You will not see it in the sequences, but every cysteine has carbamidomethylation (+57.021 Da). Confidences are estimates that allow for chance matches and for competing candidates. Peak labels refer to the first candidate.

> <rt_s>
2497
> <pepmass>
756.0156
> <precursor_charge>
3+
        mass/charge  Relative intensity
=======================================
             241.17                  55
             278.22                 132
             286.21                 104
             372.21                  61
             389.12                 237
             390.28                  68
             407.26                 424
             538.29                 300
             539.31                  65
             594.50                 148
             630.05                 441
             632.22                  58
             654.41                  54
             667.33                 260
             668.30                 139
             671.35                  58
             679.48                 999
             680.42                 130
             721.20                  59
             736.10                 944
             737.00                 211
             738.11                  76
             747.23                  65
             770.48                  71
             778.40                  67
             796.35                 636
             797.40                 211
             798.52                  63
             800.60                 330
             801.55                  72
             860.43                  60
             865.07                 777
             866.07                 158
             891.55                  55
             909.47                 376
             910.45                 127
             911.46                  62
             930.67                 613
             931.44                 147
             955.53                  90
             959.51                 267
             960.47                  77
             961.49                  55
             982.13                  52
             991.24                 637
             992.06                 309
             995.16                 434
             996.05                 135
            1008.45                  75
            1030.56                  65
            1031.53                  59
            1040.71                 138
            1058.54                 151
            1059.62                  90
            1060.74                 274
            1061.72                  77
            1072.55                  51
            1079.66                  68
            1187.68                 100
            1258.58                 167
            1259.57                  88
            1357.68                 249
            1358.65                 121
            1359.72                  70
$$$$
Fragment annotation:
278.22  y2+ +MK
407.26  y3+ +E
538.29  y4+ +M
667.33  y5+ +Q[+0.9840]
796.35  y6+ +E
909.47  y7+ +L
1008.45  y8+ +V
1079.66  y9+ +A
654.41  y11++ +VE
955.53  y16++
991.24  y17++ +A
1040.71  y18++ +V
286.21  b3+ +DAV
632.22  b6+ +ADC
747.23  b7+ +D
860.43  b8+ +L
959.51  b9+ +V
1058.54  b10+ +V
1187.68  b11+ +E
594.50  b11++
1258.58  b12+ +A
630.05  b12++
1357.68  b13+ +V
679.48  b13++
736.10  b14++ +L
800.60  b15++ +E
865.07  b16++ +Q[+0.9840]
930.67  b17++ +M
995.16  b18++ +E
1060.74  b19++ +M
778.40  y6-H2O+
982.13  y17-H2O++
539.31  y4+ isotope
668.30  y5+ isotope
797.40  y6+ isotope
910.45  y7+ isotope
960.47  b9+ isotope
1059.62  b10+ isotope
1259.57  b12+ isotope
1358.65  b13+ isotope
Possible sequences:
#1 DAVADCDLVVEAVLEQ[+0.9840]MEMK, confident, 99%
Modified residues: deamidation on Q16
Explained intensity: 81%
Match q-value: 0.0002
Protein: 3-hydroxybutyryl-CoA dehydrogenase (B2M23_01185, A0AAC9QR95)
Position in protein: 75-94
Observed mass: 2265.025 Da

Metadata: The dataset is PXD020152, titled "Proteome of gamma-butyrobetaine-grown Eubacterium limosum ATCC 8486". Taxonomy: Eubacterium limosum. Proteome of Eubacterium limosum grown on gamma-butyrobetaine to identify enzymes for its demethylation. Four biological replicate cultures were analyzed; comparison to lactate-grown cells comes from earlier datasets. Experimental condition: strain: ATCC 8486; genome: CP019962.1; material: cells; treatment: gamma-butyrobetaine as growth substrate; dose: 50 mM; medium: defined anaerobic low salt medium. The enzyme used for digestion was trypsin. Spectrometer: Orbitrap Fusion. Fragment masses are of low resolution, good to about 0.5 m/z.